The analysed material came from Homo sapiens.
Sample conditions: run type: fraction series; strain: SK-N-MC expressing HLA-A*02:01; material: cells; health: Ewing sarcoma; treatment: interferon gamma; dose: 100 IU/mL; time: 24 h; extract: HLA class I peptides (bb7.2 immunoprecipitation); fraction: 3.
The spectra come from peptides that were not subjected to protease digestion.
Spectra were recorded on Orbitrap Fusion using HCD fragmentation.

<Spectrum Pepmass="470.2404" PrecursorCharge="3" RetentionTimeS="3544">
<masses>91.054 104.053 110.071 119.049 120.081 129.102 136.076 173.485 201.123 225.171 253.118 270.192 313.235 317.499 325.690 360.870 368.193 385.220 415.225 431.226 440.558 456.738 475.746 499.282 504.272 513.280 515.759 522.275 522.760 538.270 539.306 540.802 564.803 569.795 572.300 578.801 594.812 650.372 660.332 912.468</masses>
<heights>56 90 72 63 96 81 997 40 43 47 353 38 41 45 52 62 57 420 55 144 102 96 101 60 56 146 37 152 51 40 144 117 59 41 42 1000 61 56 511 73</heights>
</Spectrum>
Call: RLDHKFDLMYA (confidence 0.99)
Modified residues: none | Theoretical neutral mass: 1407.6969 Da | Bond coverage: 8 of 10 | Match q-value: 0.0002 | Precursor neutral mass: 1407.699 Da
Explained peaks: 253.118 = y(2); 270.192 = b(2); 385.220 = b(3); 522.275 = b(4); 650.372 = b(5); 325.690 = b(5)^2; 912.468 = b(7); 456.738 = b(7)^2; 513.280 = b(8)^2; 578.801 = b(9)^2; 660.332 = b(10)^2; 368.193 = b(3)-17; 504.272 = b(4)-18; 569.795 = b(9)-18^2; 104.053 = imm(M); 110.071 = imm(H); 120.081 = imm(F); 136.076 = imm(Y)